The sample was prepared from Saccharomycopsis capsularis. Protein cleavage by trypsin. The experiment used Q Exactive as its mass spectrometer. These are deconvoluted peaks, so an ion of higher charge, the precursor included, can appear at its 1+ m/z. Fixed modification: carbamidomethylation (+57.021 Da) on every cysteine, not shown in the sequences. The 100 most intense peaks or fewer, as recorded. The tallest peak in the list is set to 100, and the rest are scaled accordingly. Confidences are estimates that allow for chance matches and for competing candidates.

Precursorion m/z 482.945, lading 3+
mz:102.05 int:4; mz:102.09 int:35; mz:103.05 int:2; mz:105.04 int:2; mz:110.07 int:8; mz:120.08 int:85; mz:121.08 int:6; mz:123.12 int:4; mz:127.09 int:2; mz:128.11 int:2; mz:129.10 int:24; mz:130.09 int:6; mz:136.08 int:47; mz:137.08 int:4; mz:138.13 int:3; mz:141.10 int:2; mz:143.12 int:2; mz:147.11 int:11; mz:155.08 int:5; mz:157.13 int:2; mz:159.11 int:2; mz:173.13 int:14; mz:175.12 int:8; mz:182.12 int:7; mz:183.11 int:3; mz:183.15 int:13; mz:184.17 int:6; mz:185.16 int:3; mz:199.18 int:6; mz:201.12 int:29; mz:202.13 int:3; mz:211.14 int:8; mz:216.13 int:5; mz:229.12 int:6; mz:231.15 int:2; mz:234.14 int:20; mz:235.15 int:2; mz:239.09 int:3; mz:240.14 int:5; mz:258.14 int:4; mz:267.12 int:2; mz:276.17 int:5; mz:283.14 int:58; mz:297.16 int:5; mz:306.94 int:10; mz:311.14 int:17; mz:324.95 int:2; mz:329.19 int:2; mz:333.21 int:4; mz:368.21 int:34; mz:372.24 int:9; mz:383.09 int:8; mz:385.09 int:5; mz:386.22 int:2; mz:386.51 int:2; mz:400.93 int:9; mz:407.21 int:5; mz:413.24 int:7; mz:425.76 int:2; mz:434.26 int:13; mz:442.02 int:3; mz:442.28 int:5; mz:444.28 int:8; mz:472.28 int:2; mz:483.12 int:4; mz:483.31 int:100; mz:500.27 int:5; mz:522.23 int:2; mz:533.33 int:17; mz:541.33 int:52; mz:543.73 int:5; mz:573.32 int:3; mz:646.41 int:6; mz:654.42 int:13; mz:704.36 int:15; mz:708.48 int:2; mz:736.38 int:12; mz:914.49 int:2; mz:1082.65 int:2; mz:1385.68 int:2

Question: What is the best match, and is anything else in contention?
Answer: KEEIFGPIVTVSK
Reliability: 99%

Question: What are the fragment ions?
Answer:
ion	m/z
y(1)	147.11
y(2)	234.14
y(3)	333.21
y(4)	434.26
y(5)	533.33
y(6)	646.41
y(7)++	372.24
b(2)	258.14
b(4)	500.27
b(6)	704.36
b(8)	914.49
y(1)-H2O	129.10
y(1)-NH3	130.09
y(2)-H2O	216.13
b(2)-H2O	240.14
E immonium	102.05
F immonium	120.08
F immonium isotope	121.08
y(2) isotope	235.15

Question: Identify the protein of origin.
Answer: Aldehyde dehydrogenase (NAD(P)(+)) (DASC09_052760, A0AAV5QTT3, Saccharomycopsis crataegensis), residues 422 to 434.

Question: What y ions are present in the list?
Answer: y1, y2, y3, y4, y5, y6 and y7.